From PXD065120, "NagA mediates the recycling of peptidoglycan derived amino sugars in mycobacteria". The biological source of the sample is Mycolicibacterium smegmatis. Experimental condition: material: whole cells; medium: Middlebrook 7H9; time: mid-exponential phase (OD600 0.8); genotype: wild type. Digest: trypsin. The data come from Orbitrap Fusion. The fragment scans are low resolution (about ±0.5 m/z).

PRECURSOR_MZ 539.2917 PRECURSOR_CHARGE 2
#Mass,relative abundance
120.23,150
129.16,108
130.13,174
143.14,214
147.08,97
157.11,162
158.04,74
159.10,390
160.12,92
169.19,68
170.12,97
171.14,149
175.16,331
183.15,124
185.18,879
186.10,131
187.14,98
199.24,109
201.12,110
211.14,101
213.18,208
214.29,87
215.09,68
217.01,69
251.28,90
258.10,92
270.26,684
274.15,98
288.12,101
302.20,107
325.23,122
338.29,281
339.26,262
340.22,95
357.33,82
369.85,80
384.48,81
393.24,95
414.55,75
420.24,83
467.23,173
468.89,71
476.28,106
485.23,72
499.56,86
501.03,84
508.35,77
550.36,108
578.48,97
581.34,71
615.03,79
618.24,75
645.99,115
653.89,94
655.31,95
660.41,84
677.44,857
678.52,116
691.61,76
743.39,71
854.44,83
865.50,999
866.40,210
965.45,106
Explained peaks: {"y1-H2O": 157.11, "y1": 175.16, "a2": 185.18, "b2": 213.18, "b3": 270.26, "y2": 338.29, "y3": 467.23, "y5-NH3": 660.41, "y5": 677.44, "y5 isotope": 678.52, "y7": 865.50, "y7 isotope": 866.40}
Possible sequences: {"LVGMPLEYR": "confident"}
Modified residues: none
Elemental formula: C49H80N12O13S
Calculated mass: 1076.5689 Da
Mass error: -0.0 ppm
Cleavages seen: 6 of 8
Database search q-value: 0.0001
Protein: Urea amidolyase related protein (MSMEI_0424, I7F5N2)
Protein's organism: Mycolicibacterium smegmatis
Order taken from the database: L1-V2, P5-L6